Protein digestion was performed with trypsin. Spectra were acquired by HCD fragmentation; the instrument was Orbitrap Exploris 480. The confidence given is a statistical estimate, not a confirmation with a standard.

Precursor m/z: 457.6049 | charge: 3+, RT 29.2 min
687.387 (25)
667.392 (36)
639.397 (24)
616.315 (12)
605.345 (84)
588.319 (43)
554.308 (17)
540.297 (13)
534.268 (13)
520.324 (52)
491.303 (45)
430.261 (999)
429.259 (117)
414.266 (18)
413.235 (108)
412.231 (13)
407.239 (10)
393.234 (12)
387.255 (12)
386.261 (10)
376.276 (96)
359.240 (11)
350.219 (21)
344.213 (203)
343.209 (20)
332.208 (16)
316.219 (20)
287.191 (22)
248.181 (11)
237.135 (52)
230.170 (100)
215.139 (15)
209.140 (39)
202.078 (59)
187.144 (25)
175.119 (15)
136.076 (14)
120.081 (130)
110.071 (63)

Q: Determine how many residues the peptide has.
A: Number of residues: 10.

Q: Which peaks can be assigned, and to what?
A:
110.071,imm(H)
120.081,imm(F)
209.140,a2
230.170,whole tag
237.135,b2
332.208,b3-H2O
350.219,b3
376.276,y1
491.303,y2
520.324,b5
588.319,y3-NH3
605.345,y3
639.397,a6
667.392,b6
687.387,y4-NH3

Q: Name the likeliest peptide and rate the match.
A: HVILGFVNDK(+229.16)
Reliability: 99%

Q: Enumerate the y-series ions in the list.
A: y1, y2 and y3.

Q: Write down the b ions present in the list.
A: b2, b3, b5 and b6.